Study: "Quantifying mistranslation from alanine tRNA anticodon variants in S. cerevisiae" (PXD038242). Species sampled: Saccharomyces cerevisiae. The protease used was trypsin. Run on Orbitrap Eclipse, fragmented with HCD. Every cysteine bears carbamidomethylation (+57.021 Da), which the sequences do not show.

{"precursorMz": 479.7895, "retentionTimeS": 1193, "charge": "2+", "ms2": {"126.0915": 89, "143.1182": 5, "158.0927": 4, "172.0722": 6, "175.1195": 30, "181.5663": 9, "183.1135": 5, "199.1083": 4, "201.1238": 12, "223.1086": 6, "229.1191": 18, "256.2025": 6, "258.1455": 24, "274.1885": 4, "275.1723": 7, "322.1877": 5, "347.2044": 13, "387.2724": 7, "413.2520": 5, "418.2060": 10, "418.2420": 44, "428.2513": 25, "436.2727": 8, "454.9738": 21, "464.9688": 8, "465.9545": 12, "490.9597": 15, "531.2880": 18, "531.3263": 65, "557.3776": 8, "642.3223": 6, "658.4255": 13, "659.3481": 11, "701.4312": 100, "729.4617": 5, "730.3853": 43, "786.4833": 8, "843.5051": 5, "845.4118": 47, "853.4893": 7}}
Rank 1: SK(+42.01)K(+42.01)LAATR (highly likely)
Mods: acetylation on K2 and acetylation on K3; Elemental formula: C41H75N13O13; Theoretical neutral mass: 957.5607 Da; Error: +3.9 ppm; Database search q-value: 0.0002; Species: Saccharomyces cerevisiae; Observed mass: 957.564 Da; Order taken from the database: A6-T7
Peaks accounted for: 126.0915 -> Imm-K(ac)-NH3, 143.1182 -> Imm-K(ac), 158.0927 -> y1-NH3, 175.1195 -> y1, 258.1455 -> b2, 347.2044 -> y3, 418.2420 -> y4, 428.2513 -> b3, 436.2727 -> y7^2, 531.3263 -> y5, 701.4312 -> y6